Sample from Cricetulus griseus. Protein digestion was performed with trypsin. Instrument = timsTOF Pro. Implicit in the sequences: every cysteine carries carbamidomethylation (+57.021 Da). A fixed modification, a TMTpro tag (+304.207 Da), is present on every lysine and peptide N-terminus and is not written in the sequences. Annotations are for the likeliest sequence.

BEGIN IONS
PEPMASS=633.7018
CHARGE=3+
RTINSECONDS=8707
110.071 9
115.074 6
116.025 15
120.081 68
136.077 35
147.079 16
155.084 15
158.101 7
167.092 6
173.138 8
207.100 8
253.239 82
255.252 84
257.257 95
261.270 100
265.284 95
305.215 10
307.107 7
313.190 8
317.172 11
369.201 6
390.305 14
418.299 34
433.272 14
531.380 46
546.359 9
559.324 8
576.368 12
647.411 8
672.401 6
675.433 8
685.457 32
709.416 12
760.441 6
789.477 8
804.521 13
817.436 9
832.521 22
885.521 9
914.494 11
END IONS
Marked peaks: imm. F 120.081 | b3 576.368 | y8 914.494 | cleaved tag 305.215 | y7 817.436 | b5 789.477 | b4 675.433
Candidate: GTLVNVPPPFLGMPR (highly likely, 90%)
Mods: only the fixed ones
Error: +3.3 ppm
Bonds covered: 5 of 14
Residues the ladder does not order: G1-L3, V6-P7, P9-R15